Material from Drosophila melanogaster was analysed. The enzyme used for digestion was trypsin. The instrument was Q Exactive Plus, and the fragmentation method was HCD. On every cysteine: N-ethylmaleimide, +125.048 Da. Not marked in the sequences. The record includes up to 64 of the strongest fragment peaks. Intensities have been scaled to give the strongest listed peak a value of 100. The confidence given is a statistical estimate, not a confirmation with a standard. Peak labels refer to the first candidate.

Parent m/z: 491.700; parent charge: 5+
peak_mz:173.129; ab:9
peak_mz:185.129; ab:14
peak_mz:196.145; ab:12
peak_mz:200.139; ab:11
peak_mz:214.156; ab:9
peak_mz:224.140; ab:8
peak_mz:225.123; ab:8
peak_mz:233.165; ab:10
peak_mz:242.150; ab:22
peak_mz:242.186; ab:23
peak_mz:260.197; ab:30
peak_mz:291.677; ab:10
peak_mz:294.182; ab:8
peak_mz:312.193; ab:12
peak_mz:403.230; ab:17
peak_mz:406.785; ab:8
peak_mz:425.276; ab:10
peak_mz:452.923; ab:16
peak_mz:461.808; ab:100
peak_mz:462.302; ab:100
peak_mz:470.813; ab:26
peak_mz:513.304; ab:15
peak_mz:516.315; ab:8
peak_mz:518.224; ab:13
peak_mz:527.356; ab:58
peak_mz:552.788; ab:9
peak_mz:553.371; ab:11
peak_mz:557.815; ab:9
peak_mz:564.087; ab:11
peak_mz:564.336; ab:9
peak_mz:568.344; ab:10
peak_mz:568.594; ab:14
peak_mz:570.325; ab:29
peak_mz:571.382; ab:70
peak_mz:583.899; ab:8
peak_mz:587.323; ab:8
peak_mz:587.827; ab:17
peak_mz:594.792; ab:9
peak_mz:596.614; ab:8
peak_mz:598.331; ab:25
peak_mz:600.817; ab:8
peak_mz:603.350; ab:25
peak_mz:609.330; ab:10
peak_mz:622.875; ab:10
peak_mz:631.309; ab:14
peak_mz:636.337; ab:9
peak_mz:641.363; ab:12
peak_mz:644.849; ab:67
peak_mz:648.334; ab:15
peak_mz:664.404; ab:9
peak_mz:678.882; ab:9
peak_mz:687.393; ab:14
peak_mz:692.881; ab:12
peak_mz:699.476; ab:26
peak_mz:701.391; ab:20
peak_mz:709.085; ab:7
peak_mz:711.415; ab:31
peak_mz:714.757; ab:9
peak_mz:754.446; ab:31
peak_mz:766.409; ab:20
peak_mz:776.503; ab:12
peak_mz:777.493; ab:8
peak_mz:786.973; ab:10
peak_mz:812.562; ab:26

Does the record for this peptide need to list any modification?
No, there is none to report.

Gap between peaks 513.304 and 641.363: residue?
The peaks are 128.059 apart, matching glutamine (Q) with residue mass 128.059.

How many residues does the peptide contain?
The peptide is 21 residues long.

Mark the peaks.
y8-H2O(2+) 461.808
y8-NH3(2+) 462.302
y5 571.382
b11(2+) 644.849
y9(2+) 527.356
b7 754.446
y2 260.197
y8(2+) 470.813
y6 699.476
y7 812.562
y2-H2O 242.186
int(QI) 242.150
b12(2+) 701.391
b10(2+) 587.827
b5 513.304
b2 185.129
b6 641.363
b12-NH3(2+) 692.881
int(PTI) 312.193
int(KA) 200.139
y5-H2O 553.371
y13(2+) 786.973
int(PTIL) 425.276
b11-NH3(2+) 636.337
y18(3+) 714.757
int(QI-CO) 214.156
int(PTI-H2O) 294.182
y7(2+) 406.785
y10(2+) 583.899

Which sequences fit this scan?
ALKAEQIKYENLLQLKPTILK
Assignment confidence: 99%
Alternative assignments: none

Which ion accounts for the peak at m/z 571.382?
The ion at m/z 571.382 is y5, corresponding to the last 5 residues (PTILK), charge 1+.

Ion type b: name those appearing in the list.
b2, b5, b6, b7, b10, b11 and b12.

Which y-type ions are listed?
y2, y5, y6, y7, y8, y9, y10, y13 and y18.